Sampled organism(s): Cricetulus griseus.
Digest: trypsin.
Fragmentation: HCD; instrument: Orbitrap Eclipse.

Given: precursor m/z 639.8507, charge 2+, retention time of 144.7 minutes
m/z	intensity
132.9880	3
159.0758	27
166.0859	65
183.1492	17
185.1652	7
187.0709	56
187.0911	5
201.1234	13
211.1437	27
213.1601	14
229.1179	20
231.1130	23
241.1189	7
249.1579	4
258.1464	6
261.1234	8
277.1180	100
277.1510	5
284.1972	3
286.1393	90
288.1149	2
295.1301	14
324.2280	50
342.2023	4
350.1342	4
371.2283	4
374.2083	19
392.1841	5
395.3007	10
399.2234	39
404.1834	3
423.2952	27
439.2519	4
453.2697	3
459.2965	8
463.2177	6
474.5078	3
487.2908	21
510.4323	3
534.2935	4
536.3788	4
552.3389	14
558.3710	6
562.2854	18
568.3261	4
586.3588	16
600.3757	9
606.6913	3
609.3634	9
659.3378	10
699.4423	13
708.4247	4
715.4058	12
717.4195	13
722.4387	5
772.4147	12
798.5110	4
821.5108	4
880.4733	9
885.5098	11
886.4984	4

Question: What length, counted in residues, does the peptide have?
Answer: 11 amino acid residues.

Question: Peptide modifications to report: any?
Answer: No.

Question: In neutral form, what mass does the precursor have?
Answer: Mass (neutral) 1277.687 Da, computed as (m/z − 1.00728) × 2.

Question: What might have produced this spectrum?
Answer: DAVIYPILVEF
Confidence in the match: 99%

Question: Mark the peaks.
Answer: 166.0859 -> y(1), 295.1301 -> y(2), 717.4195 -> y(6), 880.4733 -> y(7), 187.0709 -> b(2), 286.1393 -> b(3), 399.2234 -> b(4), 562.2854 -> b(5), 659.3378 -> b(6), 772.4147 -> b(7), 885.5098 -> b(8), 277.1180 -> y(2)-H2O, 159.0758 -> a(2), 258.1464 -> a(3), 371.2283 -> a(4), 534.2935 -> a(5), 183.1492 -> int. PI-CO, 185.1652 -> int. VI-CO, 201.1234 -> int. VE-CO, 211.1437 -> int. PI, 213.1601 -> int. VI, 229.1179 -> int. VE, 261.1234 -> int. YP, 284.1972 -> int. AVI, 324.2280 -> int. PIL, 342.2023 -> int. LVE, 374.2083 -> int. IYP, 423.2952 -> int. PILV, 487.2908 -> int. IYPI, 552.3389 -> int. PILVE

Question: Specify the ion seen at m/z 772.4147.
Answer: At m/z 772.4147: b(7), corresponding to the first 7 residues (DAVIYPI), charge 1+.

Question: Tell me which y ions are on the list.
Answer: y1, y2, y6 and y7.

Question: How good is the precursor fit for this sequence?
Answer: By calculation the m/z is 639.8526, which means an error of -3.0 ppm.